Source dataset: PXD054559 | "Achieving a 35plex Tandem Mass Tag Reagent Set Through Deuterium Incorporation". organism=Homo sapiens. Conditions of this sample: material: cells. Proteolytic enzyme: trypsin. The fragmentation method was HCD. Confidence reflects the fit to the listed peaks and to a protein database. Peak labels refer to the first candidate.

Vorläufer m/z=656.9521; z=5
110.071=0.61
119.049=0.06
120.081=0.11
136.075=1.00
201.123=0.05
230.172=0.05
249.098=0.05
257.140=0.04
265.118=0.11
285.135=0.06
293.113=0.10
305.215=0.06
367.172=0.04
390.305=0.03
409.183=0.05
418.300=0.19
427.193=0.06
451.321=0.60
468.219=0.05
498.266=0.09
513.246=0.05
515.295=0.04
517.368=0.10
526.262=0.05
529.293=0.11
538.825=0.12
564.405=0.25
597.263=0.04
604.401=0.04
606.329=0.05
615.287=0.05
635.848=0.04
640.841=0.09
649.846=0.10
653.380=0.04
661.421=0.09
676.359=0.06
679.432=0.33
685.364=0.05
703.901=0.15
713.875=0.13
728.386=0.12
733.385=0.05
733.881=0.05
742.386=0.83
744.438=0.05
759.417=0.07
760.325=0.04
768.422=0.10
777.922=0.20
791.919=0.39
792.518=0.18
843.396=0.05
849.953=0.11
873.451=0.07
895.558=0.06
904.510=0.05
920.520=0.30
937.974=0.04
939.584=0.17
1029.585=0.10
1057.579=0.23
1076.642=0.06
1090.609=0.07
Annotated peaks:
451.321 y1 +K[+304.2071]
564.405 y2 +I
679.432 y3 +D
792.518 y4 +I
939.584 y5 +F
1076.642 y6 +H
538.825 y6(2+)
653.380 y8(2+) +TQ
703.901 y9(2+) +T
768.422 y10(2+) +E
849.953 y11(2+) +Y
418.300 b1 +[+304.2071]-L
517.368 b2 +V
604.401 b3 +S
661.421 b4 +G
920.520 b6 +MQ
1057.579 b7 +H
529.293 b7(2+)
606.329 b9(2+) +PG
649.846 b10(2+) +S
685.364 b11(2+) +A
713.875 b12(2+) +G
742.386 b13(2+) +G
791.919 b14(2+) +V
873.451 b15(2+) +Y
937.974 b16(2+) +E
759.417 y10-18(2+)
640.841 b10-18(2+)
676.359 b11-18(2+)
733.385 b13-18(2+)
390.305 a1
1029.585 a7
257.140 int. HF-28
265.118 int. YE-28
285.135 int. HF
293.113 int. YE
367.172 int. TQH
427.193 int. PGSAGG
468.219 int. TTQH
513.246 int. HFID
110.071 imm H
120.081 imm F
136.075 imm Y
305.215 cleaved tag
733.881 b13-18(2+) 13C
Best match: [+304.2071]-LVSGMQHPGSAGGVYETTQHFIDIK[+304.2071] (confidence 0.99)
Mass error: +1.0 ppm; Explained intensity: 86%; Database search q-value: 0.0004; From protein: Protein ERGIC-53 (LMAN1, P49257); Location: 416-440; Species: Homo sapiens; Observed mass: 3279.724 Da